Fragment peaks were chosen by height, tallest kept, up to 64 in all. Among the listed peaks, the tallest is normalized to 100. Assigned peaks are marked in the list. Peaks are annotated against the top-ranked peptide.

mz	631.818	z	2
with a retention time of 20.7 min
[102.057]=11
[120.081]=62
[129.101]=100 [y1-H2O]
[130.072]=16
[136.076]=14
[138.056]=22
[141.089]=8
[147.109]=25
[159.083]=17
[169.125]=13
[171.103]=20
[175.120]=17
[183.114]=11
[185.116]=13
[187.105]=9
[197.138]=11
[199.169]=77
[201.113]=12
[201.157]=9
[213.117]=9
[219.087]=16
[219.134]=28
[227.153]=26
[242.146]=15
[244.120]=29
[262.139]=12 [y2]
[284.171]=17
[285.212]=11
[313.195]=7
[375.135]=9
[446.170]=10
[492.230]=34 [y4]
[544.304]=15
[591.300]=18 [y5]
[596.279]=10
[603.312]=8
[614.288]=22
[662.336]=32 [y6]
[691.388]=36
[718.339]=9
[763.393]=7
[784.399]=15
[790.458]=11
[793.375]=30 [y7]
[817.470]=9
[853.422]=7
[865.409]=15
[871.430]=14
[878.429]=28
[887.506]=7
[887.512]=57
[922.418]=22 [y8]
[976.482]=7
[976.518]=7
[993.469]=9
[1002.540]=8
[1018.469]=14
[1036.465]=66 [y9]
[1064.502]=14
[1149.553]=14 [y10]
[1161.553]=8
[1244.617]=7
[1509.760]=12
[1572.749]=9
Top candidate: LLNEMAVTEDK
Probability: 99%
Calculated monoisotopic mass: 1261.6224 Da
Matched intensity: 27%
Backbone bonds with an ion: 8 of 10
Neutral mass: 1261.621 Da
Probable second peptide in the scan: KIFTSDADFSGITNDHK [z=3] - 284.171 -> y2; 614.288 -> y5; 784.399 -> y7; 871.430 -> y8; 878.429 -> b8

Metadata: Cleaved with trypsin.